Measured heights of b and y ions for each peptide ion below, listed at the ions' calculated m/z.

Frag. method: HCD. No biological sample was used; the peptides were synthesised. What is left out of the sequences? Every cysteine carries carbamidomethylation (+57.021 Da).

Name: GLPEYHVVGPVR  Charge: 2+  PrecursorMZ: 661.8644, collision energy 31
(171.113) 23 [b2]
(175.119) 42 [y1]
(268.166) 11 [b3]
(371.240) 25 [y3]
(382.232) 59 [y7++]
(397.208) 16 [b4]
(428.262) 127 [y4]
(463.764) 103 [y8++]
(527.330) 202 [y5]
(560.271) 11 [b5]
(576.812) 1000 [y10++]
(626.398) 181 [y6]
(633.354) 14 [y11++]
(697.330) 23 [b6]
(763.457) 200 [y7]
(796.399) 26 [b7]
(895.467) 20 [b8]
(926.521) 135 [y8]
(952.489) 5 [b9]
(1055.563) 62 [y9]
(1152.616) 143 [y10]

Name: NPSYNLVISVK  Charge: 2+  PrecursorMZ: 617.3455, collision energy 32
(147.113) 771 [y1]
(212.103) 563 [b2]
(246.181) 278 [y2]
(299.135) 143 [b3]
(333.213) 1000 [y3]
(446.297) 828 [y4]
(462.198) 75 [b4]
(545.366) 732 [y5]
(560.324) 797 [y10++]
(576.241) 44 [b5]
(658.450) 283 [y6]
(689.325) 67 [b6]
(772.493) 592 [y7]
(788.394) 73 [b7]
(935.556) 611 [y8]
(1022.588) 573 [y9]

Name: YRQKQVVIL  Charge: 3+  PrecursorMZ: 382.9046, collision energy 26
(132.102) 978 [y1]
(245.186) 169 [y2]
(352.696) 95 [b5++]
(402.230) 1000 [b6++]
(451.764) 757 [b7++]
(508.306) 224 [b8++]
(576.325) 84 [b4]
(704.384) 253 [b5]
(803.452) 276 [b6]
(902.521) 147 [b7]

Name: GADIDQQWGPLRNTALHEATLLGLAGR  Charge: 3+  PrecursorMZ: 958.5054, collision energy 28
(129.066) 61 [b2]
(175.119) 241 [y1]
(244.093) 328 [b3]
(303.178) 119 [y3]
(357.177) 145 [b4]
(416.262) 43 [y4]
(472.204) 121 [b5]
(473.283) 457 [y5]
(569.322) 731 [y11++]
(586.367) 369 [y6]
(600.262) 107 [b6]
(625.864) 188 [y12++]
(669.333) 44 [b12++]
(699.451) 214 [y7]
(711.907) 83 [y14++]
(728.321) 136 [b7]
(768.928) 66 [y15++]
(776.879) 73 [b14++]
(800.499) 482 [y8]
(812.397) 63 [b15++]
(846.979) 129 [y16++]
(868.939) 87 [b16++]
(871.536) 749 [y9]
(914.400) 110 [b8]
(937.469) 709 [b17++]
(952.047) 384 [y18++]
(971.422) 74 [b9]
(980.558) 972 [y19++]
(1000.579) 1000 [y10]
(1001.990) 655 [b18++]
(1037.509) 374 [b19++]
(1073.598) 614 [y20++]
(1088.032) 176 [b20++]
(1137.627) 914 [y21++]
(1137.637) 914 [y11]
(1144.575) 262 [b21++]
(1201.117) 219 [b22++]
(1229.627) 91 [b23++]
(1250.722) 153 [y12]
(1259.170) 466 [y23++]
(1286.169) 49 [b24++]
(1315.712) 45 [y24++]
(1321.759) 46 [y13]
(1337.660) 82 [b12]
(1623.787) 68 [b15]
(1736.871) 181 [b16]

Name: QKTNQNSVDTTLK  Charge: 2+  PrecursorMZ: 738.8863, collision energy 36
(147.113) 1000 [y1]
(257.161) 152 [b2]
(260.197) 575 [y2]
(361.245) 367 [y3]
(462.292) 607 [y4]
(577.319) 711 [y5]
(676.388) 139 [y6]
(763.420) 403 [y7]
(877.463) 563 [y8]
(1005.521) 128 [y9]
(1119.564) 356 [y10]
(1220.612) 476 [y11]

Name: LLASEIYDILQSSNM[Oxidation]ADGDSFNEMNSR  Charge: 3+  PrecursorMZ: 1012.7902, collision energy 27
(175.119) 299 [y1]
(227.175) 547 [b2]
(262.151) 303 [y2]
(298.213) 249 [b3]
(376.194) 603 [y3]
(507.234) 643 [y4]
(514.287) 613 [b5]
(627.371) 397 [b6]
(636.277) 409 [y5]
(750.320) 782 [y6]
(889.341) 209 [y16++]
(897.388) 547 [y7]
(905.461) 842 [b8]
(953.371) 267 [y17++]
(984.420) 1000 [y8]
(1009.913) 398 [y18++]
(1018.546) 660 [b9]
(1099.447) 182 [y9]
(1131.630) 310 [b10]
(1156.469) 839 [y10]
(1259.688) 255 [b11]
(1271.496) 782 [y11]
(1342.533) 548 [y12]
(1346.720) 101 [b12]
(1777.675) 184 [y16]

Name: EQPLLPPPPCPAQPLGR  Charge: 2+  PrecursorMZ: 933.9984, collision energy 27
(258.108) 86 [b2]
(355.161) 43 [b3]
(442.277) 24 [y4]
(468.245) 121 [b4]
(546.785) 167 [y10++]
(581.329) 174 [b5]
(595.311) 68 [y11++]
(643.837) 683 [y12++]
(700.379) 22 [y13++]
(738.426) 20 [y7]
(805.448) 54 [y15++]
(995.509) 8 [y9]
(1092.562) 61 [y10]
(1189.615) 107 [y11]
(1286.667) 1000 [y12]
(1399.751) 35 [y13]

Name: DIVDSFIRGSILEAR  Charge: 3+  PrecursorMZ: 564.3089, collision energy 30
(175.119) 15 [y1]
(229.118) 171 [b2]
(246.156) 89 [y2]
(328.187) 13 [b3]
(375.199) 7 [y3]
(451.264) 11 [y8++]
(488.283) 17 [y4]
(507.806) 17 [y9++]
(581.341) 34 [y10++]
(601.367) 7 [y5]
(624.857) 262 [y11++]
(682.370) 463 [y12++]
(723.385) 30 [b13++]
(731.904) 1000 [y13++]
(745.420) 20 [y7]
(1090.553) 2 [b10]

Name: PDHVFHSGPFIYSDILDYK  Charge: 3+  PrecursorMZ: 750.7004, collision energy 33
(147.113) 547 [y1]
(213.087) 205 [b2]
(310.176) 1000 [y2]
(350.146) 266 [b3]
(367.174) 116 [b6++]
(410.690) 48 [b7++]
(425.203) 380 [y3]
(427.219) 39 [y7++]
(439.201) 282 [b8++]
(449.214) 233 [b4]
(487.728) 225 [b9++]
(538.287) 435 [y4]
(561.262) 906 [b10++]
(596.283) 196 [b5]
(617.804) 358 [b11++]
(651.371) 276 [y5]
(699.336) 143 [b12++]
(733.342) 237 [b6]
(742.852) 63 [b13++]
(766.398) 186 [y6]
(800.365) 219 [b14++]
(827.909) 57 [y14++]
(853.430) 562 [y7]
(877.395) 223 [b8]
(1016.494) 686 [y8]
(1121.516) 180 [b10]
(1129.578) 258 [y9]
(1234.600) 124 [b11]
(1276.646) 79 [y10]

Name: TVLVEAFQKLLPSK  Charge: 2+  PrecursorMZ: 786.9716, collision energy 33
(147.113) 112 [y1]
(201.123) 822 [b2]
(234.145) 137 [y2]
(314.207) 659 [b3]
(331.198) 1000 [y3]
(444.282) 204 [y4]
(480.797) 14 [y8++]
(508.792) 13 [b9++]
(516.316) 54 [y9++]
(542.318) 44 [b5]
(557.366) 76 [y5]
(580.837) 97 [y10++]
(613.356) 68 [b6]
(621.876) 8 [b11++]
(630.372) 196 [y11++]
(685.461) 98 [y6]
(686.914) 255 [y12++]
(736.448) 23 [y13++]
(760.424) 44 [b7]
(813.519) 88 [y7]
(888.483) 37 [b8]
(960.588) 192 [y8]
(1016.578) 28 [b9]
(1031.625) 249 [y9]
(1129.662) 175 [b10]
(1160.667) 436 [y10]
(1242.746) 168 [b11]
(1259.736) 208 [y11]
(1372.820) 128 [y12]

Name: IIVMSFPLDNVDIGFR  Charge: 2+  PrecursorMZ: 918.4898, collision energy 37
(175.119) 181 [y1]
(227.175) 1000 [b2]
(322.187) 31 [y2]
(326.244) 263 [b3]
(379.209) 176 [y3]
(457.284) 11 [b4]
(492.293) 864 [y4]
(573.301) 44 [y10++]
(607.320) 95 [y5]
(646.835) 11 [y11++]
(706.388) 55 [y6]
(805.406) 8 [y14++]
(820.431) 516 [y7]
(935.458) 159 [y8]
(1048.542) 103 [y9]
(1145.595) 977 [y10]
(1292.663) 150 [y11]
(1379.695) 215 [y12]
(1510.736) 114 [y13]
(1609.804) 49 [y14]